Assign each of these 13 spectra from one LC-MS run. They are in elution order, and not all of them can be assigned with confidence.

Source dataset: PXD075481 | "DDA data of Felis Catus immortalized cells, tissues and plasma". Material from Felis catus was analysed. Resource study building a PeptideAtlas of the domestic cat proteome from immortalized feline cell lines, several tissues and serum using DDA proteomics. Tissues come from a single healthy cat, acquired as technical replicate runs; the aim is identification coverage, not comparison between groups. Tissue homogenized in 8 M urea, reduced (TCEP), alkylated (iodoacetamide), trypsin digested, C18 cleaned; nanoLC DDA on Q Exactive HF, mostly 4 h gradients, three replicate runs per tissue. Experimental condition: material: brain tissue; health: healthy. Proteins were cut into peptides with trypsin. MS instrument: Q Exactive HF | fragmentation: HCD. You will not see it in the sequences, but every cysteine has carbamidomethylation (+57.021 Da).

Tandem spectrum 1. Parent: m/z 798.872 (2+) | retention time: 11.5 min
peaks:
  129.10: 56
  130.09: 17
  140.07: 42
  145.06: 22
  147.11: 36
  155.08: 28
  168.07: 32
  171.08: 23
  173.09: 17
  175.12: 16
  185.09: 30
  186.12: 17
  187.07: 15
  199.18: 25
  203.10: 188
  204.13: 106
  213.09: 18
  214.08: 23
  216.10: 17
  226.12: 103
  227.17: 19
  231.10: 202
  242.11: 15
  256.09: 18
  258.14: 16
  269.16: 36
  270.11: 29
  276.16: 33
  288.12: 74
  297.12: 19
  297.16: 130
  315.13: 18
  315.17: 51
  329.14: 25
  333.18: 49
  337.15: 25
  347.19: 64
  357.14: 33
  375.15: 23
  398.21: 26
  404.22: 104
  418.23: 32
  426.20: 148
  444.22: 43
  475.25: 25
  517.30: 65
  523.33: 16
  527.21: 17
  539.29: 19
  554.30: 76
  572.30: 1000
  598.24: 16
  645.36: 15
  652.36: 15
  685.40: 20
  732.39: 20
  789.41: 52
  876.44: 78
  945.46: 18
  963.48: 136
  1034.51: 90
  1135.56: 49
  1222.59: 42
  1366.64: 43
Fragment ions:
147.11 y1 +K
204.13 y2 +G
333.18 y3 +E
404.22 y4 +A
517.30 y5 +L
645.36 y6 +Q
732.39 y7 +S
789.41 y8 +G
876.44 y9 +S
963.48 y10 +S
1034.51 y11 +A
1135.56 y12 +T
1222.59 y13 +S
1366.64 y15 +GS
231.10 b2 +TE
288.12 b3 +G
375.15 b4 +S
129.10 y1-H2O
130.09 y1-NH3
186.12 y2-H2O
315.17 y3-H2O
945.46 y10-H2O
213.09 b2-H2O
270.11 b3-H2O
357.14 b4-H2O
203.10 a2
Best match: TEGSSTASSGSQLAEGK 99%
Calculated mass: 1595.7275 Da
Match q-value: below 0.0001
Taxon: Felis catus
Order not fixed by the main ion series: T1-E2

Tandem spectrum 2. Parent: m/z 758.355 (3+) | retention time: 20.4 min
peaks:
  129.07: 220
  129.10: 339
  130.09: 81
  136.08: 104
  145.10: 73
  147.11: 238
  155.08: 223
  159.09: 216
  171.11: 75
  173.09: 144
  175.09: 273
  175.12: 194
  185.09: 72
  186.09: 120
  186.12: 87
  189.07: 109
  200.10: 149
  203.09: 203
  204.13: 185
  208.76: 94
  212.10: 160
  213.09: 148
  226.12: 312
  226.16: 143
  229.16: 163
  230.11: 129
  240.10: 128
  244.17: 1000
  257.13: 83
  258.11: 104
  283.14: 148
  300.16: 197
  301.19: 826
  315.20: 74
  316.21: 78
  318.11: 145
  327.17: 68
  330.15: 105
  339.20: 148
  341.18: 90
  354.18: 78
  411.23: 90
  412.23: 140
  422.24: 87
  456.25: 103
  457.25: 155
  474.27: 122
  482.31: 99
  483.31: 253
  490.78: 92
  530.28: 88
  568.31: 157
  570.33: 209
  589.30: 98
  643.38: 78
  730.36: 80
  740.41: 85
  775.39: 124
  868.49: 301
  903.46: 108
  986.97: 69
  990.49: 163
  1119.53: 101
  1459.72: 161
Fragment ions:
175.12 y1 +R
474.27 y4 +EVA
589.30 y5 +D
775.39 y7 +SV
903.46 y9 +GA
990.49 y10 +S
1119.53 y11 +E
1459.72 y14 +PDK
730.36 y14(2+)
986.97 y19(2+)
129.07 b2 +GA
200.10 b3 +A
457.25 y4-NH3
283.14 b4-H2O
354.18 b5-H2O
Best match: GAATAGQQEPDKESGASVDEVAR 99%
Calculated mass: 2272.0567 Da
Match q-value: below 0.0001
Taxon: Felis catus
Order not fixed by the main ion series: G1-A2, A5-E9, P10-K12, G15-A16, S17-V18, E20-A22

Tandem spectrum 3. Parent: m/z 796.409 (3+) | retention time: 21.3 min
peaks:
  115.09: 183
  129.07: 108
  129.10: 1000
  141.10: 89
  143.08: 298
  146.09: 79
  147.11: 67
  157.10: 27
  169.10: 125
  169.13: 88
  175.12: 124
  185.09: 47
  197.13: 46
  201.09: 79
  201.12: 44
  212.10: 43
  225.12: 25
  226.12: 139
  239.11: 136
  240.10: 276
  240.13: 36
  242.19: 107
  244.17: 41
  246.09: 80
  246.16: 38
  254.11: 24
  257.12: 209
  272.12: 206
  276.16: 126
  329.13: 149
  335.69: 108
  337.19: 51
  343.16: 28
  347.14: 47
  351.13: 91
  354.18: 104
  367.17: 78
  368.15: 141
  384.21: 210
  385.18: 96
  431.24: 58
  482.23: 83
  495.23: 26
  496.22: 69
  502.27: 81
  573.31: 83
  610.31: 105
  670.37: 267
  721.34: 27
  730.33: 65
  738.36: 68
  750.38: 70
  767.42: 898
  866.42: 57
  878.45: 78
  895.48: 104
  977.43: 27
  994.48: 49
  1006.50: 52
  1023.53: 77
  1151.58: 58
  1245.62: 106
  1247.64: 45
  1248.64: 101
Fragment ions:
175.12 y1 +R
246.16 y2 +A
431.24 y4 +AN
502.27 y5 +A
573.31 y6 +A
670.37 y7 +P
335.69 y7(2+)
767.42 y8 +P
384.21 y8(2+)
895.48 y9 +Q
1023.53 y10 +Q
1151.58 y11 +Q
750.38 y8-NH3
878.45 y9-NH3
1006.50 y10-NH3
225.12 b2-H2O
610.31 b10-NH3(2+)
738.36 b12-NH3(2+)
257.12 internal AAN
337.19 internal PPAA
354.18 internal PQQ
385.18 internal QQQ
Best match: [Acetyl]-SLKPQQQQQQQQQPPAAANAR 75%; else SLK[Acetyl]PQQQQQQQQQPPAAANAR 25%
Taxon: Felis catus

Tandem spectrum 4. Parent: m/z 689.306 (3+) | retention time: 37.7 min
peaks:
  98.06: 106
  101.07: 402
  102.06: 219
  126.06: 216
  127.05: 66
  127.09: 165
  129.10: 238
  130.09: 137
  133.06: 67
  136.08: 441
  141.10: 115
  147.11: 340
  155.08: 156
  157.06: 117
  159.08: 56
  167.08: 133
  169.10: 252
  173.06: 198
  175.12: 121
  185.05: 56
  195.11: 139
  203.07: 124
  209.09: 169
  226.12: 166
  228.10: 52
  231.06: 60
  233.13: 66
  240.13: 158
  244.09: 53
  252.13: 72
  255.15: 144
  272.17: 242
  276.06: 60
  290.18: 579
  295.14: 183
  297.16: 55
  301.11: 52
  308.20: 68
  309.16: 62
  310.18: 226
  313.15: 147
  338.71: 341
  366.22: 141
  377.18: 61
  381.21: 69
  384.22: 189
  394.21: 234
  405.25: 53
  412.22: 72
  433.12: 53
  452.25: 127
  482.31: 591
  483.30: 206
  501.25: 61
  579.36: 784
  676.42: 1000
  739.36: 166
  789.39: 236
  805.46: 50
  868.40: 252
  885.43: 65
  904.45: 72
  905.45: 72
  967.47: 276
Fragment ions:
175.12 y1 +R
272.17 y2 +P
482.31 y4 +PL
579.36 y5 +P
290.18 y5(2+)
676.42 y6 +P
338.71 y6(2+)
805.46 y7 +E
173.06 b2 +GD
301.11 b3 +Q
255.15 y2-NH3
240.13 internal PAA
297.16 internal QPA
308.20 internal PPL
433.12 internal DSDD
101.07 immonium Q
102.06 immonium E
Best match: GDQPAASSDSDDDEPPPLPR 90%
Calculated mass: 2064.8872 Da
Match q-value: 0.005
Taxon: Felis catus
Order not fixed by the main ion series: G1-D2, P4-D13, P17-L18

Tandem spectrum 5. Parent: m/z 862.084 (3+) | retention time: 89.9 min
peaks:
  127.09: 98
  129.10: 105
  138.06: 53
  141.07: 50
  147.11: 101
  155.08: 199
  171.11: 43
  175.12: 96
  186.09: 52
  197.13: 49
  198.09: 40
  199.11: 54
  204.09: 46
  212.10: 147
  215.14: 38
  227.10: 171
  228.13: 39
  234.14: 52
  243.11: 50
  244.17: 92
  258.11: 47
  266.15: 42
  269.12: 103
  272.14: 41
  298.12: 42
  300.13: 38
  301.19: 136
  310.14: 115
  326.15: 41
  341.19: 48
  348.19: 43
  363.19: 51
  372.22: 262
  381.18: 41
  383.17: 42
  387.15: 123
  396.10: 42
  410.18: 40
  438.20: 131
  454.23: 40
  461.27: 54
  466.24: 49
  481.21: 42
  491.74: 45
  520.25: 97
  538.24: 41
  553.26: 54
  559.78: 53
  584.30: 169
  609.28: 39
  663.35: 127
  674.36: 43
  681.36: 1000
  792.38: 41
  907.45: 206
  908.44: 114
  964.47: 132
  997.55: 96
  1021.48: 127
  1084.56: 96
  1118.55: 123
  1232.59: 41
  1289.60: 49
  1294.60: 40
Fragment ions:
147.11 y1 +K
244.17 y2 +P
301.19 y3 +G
372.22 y4 +A
584.30 y6 +PD
681.36 y7 +P
341.19 y7(2+)
907.45 y9 +PE
454.23 y9(2+)
964.47 y10 +G
1021.48 y11 +G
1118.55 y12 +P
559.78 y12(2+)
1232.59 y14 +GG
1289.60 y15 +G
171.11 b2 +GL
228.13 b3 +G
129.10 y1-H2O
663.35 y7-H2O
792.38 y8-H2O
466.24 b7-H2O
127.09 internal GP-CO
155.08 internal GP
186.09 internal GAG
199.11 internal PE-CO
212.10 internal GGP
227.10 internal PE
243.11 internal GAGG
269.12 internal GGGP
310.14 internal PPD
381.18 internal GPEP
438.20 internal PGGPE
Best match: GLGAGGAGGGAGAAGGAGGAGGGPGGPEPPDAGPK 90%
Calculated mass: 2583.2062 Da
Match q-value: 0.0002
Taxon: Felis catus
Order not fixed by the main ion series: G1-L2, A4-A20, P27-E28, P30-D31

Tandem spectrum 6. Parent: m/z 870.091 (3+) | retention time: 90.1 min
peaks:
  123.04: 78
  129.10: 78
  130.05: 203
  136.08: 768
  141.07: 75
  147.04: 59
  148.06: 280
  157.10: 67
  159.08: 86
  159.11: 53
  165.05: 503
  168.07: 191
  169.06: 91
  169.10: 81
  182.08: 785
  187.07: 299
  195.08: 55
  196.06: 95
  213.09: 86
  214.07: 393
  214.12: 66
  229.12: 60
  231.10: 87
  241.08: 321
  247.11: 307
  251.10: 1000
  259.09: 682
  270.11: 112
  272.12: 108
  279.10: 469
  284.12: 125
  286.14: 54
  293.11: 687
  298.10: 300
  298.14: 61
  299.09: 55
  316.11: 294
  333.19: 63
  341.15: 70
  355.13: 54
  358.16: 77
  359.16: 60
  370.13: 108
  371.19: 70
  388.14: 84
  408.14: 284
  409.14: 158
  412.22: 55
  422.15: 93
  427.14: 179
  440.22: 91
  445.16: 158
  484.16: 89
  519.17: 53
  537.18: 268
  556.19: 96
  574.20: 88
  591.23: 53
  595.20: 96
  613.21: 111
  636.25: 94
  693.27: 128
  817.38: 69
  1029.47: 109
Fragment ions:
333.19 y3 +SAR
817.38 y9
1029.47 y11 +PD
214.12 b3 +AAA
Best match: AAAAAAAAATTTATAGPPAAPDGASPGDSAR 60%; else something unlisted 40%

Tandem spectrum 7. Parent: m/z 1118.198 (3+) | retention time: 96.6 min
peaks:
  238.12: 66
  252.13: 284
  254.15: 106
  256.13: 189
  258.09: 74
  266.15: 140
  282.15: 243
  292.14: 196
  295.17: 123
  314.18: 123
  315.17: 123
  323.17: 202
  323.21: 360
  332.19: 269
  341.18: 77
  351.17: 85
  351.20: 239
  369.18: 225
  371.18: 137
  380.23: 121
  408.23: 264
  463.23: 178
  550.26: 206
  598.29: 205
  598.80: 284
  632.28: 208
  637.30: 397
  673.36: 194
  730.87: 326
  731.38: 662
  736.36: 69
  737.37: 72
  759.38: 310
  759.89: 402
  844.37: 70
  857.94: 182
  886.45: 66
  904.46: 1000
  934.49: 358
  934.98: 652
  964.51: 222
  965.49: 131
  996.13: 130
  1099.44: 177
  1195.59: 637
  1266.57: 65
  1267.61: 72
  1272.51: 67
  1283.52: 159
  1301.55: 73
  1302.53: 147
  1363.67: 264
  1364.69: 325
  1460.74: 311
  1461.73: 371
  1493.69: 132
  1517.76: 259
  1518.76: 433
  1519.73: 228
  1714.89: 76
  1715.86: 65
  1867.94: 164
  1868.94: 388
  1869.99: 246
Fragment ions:
332.19 y3 +QGK
463.23 y4 +M
550.26 y5 +S
637.30 y6 +S
736.36 y7 +V
904.46 y9 +PA
1195.59 y12 +PGH
598.29 y12(2+)
1363.67 y14 +PA
1460.74 y15 +P
730.87 y15(2+)
1517.76 y16 +G
759.38 y16(2+)
1867.94 y20
934.49 y20(2+)
282.15 b3 +[Acetyl]-AAP
369.18 b4 +S
314.18 y3-H2O
315.17 y3-NH3
886.45 y9-H2O
351.17 b4-H2O
254.15 a3
341.18 a4
238.12 internal APS-H2O
252.13 internal PGP
256.13 internal APS
266.15 internal PPA
292.14 internal PGH
323.17 internal GPPA
351.20 internal PGPV
408.23 internal PGPVG
598.80 y12(2+) M+1
759.89 y16(2+) M+1
1518.76 y16 M+1
Best match: [Acetyl]-AAPSPSGGGGGSGGGSGSGTPGPVGPPAPGHPAVSSMQGK 90%
Calculated mass: 3351.5538 Da
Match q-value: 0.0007
Taxon: Felis catus
Order not fixed by the main ion series: A1-P3, P5-T20, P21-V24, P27-A28, P29-H31, P32-A33, Q38-K40

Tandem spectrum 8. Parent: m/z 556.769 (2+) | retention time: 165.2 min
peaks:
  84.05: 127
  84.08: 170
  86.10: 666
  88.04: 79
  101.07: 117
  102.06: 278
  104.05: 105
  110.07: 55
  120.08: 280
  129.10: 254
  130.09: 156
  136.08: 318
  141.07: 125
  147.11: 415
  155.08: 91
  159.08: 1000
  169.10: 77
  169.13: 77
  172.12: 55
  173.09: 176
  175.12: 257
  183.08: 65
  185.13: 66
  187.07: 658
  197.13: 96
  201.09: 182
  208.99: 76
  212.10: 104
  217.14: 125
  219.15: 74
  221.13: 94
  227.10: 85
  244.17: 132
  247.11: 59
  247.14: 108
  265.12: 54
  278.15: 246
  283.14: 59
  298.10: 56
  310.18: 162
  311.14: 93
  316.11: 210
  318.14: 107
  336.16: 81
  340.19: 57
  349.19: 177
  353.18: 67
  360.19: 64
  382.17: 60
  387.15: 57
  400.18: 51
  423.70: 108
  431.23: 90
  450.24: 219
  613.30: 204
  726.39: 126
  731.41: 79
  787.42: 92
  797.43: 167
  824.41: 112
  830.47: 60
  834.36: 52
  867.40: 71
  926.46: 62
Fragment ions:
147.11 y1 +K
278.15 y2 +M
349.19 y3 +A
450.24 y4 +T
613.30 y5 +Y
726.39 y6 +L
797.43 y7 +A
926.46 y8 +E
187.07 b2 +DA
316.11 b3 +E
387.15 b4 +A
129.10 y1-H2O
130.09 y1-NH3
298.10 b3-H2O
88.04 a1
159.08 a2
155.08 internal TA-H2O
173.09 internal TA
183.08 internal AE-H2O
185.13 internal AL
201.09 internal AE
247.11 internal YT-H2O
265.12 internal YT
318.14 internal YTA-H2O
336.16 internal YTA
84.05 immonium E-H2O
84.08 immonium K-NH3
86.10 immonium L/I
102.06 immonium E
104.05 immonium M
136.08 immonium Y
Best match: DAEALYTAMK 99%
Calculated mass: 1111.5220 Da
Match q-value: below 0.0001
Taxon: Felis catus
Order not fixed by the main ion series: D1-A2

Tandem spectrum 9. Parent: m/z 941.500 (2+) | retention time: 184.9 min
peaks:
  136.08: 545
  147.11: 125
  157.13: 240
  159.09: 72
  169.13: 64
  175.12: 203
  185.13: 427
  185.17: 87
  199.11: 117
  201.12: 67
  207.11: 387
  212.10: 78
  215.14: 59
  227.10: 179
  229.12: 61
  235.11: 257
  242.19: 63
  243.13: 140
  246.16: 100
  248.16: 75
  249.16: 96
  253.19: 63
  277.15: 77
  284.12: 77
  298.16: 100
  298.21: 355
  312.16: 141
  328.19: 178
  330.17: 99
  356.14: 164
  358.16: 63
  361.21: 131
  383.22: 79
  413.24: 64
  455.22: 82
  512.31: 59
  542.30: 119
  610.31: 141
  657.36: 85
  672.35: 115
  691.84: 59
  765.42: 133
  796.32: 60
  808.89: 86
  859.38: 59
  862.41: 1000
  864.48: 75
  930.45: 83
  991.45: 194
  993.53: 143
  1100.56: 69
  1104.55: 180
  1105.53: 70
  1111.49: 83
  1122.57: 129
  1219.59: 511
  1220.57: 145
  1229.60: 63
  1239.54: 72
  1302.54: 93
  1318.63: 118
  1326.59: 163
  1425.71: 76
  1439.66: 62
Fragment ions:
147.11 y1 +K
672.35 y6
930.45 y9 +SGN
1100.56 y11 +GL
1229.60 y12 +E
1425.71 y14 +PV
242.19 b2 +LK
Best match: LKTNPVEGLSGNPADLEK 90%
Calculated mass: 1880.9844 Da
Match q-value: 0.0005
Taxon: Felis catus
Order not fixed by the main ion series: L1-K2, T3-N4, P5-V6, G8-L9, S10-N12, P13-E17

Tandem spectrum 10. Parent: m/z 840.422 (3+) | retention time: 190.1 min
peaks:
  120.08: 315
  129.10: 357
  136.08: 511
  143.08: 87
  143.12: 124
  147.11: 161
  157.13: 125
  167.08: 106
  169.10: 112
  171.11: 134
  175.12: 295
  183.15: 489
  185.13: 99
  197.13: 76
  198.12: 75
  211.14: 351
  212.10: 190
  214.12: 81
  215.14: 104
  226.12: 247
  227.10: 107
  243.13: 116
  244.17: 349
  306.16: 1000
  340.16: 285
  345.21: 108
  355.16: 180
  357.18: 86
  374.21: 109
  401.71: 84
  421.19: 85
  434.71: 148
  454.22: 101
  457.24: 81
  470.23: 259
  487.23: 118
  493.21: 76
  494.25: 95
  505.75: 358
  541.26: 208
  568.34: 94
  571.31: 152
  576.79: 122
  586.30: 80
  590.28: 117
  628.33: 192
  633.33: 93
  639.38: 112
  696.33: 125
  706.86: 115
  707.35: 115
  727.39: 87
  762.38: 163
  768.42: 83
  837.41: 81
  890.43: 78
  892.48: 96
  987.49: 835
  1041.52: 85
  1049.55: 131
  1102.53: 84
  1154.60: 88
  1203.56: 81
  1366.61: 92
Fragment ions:
147.11 y1 +K
244.17 y2 +P
345.21 y3 +T
571.31 y5 +PE
628.33 y6 +G
727.39 y7 +V
1041.52 y10 +DAQ
1154.60 y11 +L
129.10 y1-H2O
306.16 y6-NH3(2+)
Best match: GPQEAAATAAAAAAAAALDAQVGPETPK 90%
Calculated mass: 2518.2663 Da
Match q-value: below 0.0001
Taxon: Felis catus
Order not fixed by the main ion series: G1-A17, D19-Q21, P24-E25
Probable co-eluting peptide: IENPNQFVPLYTDPQEVLDMR (3+), giving y1 175.12, b2 243.13, b3 357.18, y3 421.19, b6 696.33, y6 762.38, y8 987.49, y9 1102.53, y10 1203.56

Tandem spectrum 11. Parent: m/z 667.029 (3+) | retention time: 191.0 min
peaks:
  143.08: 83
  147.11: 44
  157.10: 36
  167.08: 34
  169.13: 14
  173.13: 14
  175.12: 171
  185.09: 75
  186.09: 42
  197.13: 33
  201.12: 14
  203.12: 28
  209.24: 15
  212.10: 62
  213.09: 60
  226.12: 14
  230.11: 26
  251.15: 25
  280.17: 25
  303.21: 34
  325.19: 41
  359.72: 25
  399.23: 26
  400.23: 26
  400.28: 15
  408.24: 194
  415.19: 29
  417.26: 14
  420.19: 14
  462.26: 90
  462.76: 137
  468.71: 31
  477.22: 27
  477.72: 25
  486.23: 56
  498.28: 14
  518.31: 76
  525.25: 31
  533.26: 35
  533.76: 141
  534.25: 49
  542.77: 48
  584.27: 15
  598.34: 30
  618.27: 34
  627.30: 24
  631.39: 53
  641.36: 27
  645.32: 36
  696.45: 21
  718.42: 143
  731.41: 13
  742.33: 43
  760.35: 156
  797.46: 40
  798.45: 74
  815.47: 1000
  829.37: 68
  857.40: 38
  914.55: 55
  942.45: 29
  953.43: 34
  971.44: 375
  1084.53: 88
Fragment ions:
175.12 y1 +R
303.21 y2 +K
417.26 y3 +N
518.31 y4 +T
631.39 y5 +I
718.42 y6 +S
359.72 y6(2+)
815.47 y7 +P
408.24 y7(2+)
914.55 y8 +V
143.08 b2 +AA
230.11 b3 +S
645.32 b7
760.35 b8 +D
857.40 b9 +P
971.44 b10 +N
486.23 b10(2+)
1084.53 b11 +L
542.77 b11(2+)
400.23 y3-NH3
797.46 y7-H2O
798.45 y7-NH3
212.10 b3-H2O
627.30 b7-H2O
420.19 b9-H2O(2+)
953.43 b10-H2O
477.22 b10-H2O(2+)
477.72 b10-NH3(2+)
533.76 b11-H2O(2+)
157.10 internal PS-CO
167.08 internal PS-H2O
169.13 internal VP-CO
173.13 internal SI-CO
185.09 internal PS
197.13 internal VP
201.12 internal SI
213.09 internal DP
325.19 internal PNL
641.36 internal PSITNK
Best match: AASGTKEDPNLVPSITNKR as its M+1 isotope 90%
Calculated mass: 1997.0542 Da
Order not fixed by the main ion series: G4-E7

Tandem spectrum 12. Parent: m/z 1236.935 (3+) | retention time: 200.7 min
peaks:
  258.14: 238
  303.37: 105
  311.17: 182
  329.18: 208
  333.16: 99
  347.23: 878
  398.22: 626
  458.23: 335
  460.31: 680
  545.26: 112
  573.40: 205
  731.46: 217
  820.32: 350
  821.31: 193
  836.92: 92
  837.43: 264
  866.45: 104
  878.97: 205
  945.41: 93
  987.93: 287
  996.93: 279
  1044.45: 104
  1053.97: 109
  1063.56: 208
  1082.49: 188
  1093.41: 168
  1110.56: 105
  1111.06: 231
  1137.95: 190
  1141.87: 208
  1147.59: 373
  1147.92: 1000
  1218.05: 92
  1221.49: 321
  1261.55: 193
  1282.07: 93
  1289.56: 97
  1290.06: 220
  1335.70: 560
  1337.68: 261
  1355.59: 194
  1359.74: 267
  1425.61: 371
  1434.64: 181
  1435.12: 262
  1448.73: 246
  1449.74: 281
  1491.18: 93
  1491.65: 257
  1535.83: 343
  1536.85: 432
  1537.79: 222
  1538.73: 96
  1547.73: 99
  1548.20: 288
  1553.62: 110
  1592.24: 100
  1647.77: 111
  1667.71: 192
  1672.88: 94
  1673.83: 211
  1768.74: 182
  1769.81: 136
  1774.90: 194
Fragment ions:
258.14 b2 +KE
329.18 b3 +A
458.23 b4 +E
545.26 b5 +S
820.32 b7 +CD
1093.41 b9 +CL
1221.49 b10 +Q
1553.62 b13 +GFQ
1289.56 b25(2+)
311.17 b3-H2O
987.93 b17-NH3(2+)
1044.45 b18-NH3(2+)
1425.61 b28-NH3(2+)
1290.06 b25(2+) M+1
Best match: KEAESCDCLQGFQLTHSLGGGTGSGMGTLLISKIR 90%
Calculated mass: 3707.8070 Da
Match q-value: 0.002
Order not fixed by the main ion series: K1-E2, C6-D7, C8-L9, G11-Q13, L14-G25, M26-R35

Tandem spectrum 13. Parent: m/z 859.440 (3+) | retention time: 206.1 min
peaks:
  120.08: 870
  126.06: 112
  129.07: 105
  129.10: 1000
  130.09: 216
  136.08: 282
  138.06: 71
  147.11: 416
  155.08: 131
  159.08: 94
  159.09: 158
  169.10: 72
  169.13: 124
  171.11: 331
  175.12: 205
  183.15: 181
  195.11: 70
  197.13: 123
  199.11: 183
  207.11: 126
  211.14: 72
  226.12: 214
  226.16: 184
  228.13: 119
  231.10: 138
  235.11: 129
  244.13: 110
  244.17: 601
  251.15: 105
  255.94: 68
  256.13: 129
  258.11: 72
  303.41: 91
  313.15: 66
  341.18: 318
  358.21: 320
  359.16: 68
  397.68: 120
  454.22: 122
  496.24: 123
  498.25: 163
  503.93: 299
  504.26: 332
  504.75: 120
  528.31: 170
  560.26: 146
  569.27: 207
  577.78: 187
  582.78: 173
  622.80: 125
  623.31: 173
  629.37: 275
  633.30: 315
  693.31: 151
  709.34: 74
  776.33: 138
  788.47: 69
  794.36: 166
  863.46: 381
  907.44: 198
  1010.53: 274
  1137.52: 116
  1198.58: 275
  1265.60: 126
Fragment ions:
147.11 y1 +K
244.17 y2 +P
358.21 y3 +N
528.31 y5 +GL
629.37 y6 +T
863.46 y8 +SF
1010.53 y9 +F
1198.58 y11 +GM
199.11 b2 +TP
256.13 b3 +G
794.36 b7
397.68 b7(2+)
907.44 b8 +I
454.22 b8(2+)
504.75 b9(2+) +T
1137.52 b10 +E
569.27 b10(2+)
1265.60 b11 +Q
633.30 b11(2+)
129.10 y1-H2O
130.09 y1-NH3
226.16 y2-H2O
341.18 y3-NH3
776.33 b7-H2O
496.24 b9-NH3(2+)
560.26 b10-H2O(2+)
709.34 b13-H2O(2+)
171.11 a2
228.13 a3
155.08 internal PG
159.08 internal GT
207.11 internal FS-CO
231.10 internal TE
235.11 internal FS
251.15 internal HI
258.11 internal EQ
359.16 internal TEQ
693.31 internal PGTWNH
120.08 immonium F
159.09 immonium W
Best match: TPGTWNHITEQIGMFSFTGLNPK 90%
Calculated mass: 2575.2529 Da
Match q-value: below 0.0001
Taxon: Felis catus
Order not fixed by the main ion series: T1-P2, T4-H7, G13-M14, S16-F17, G19-L20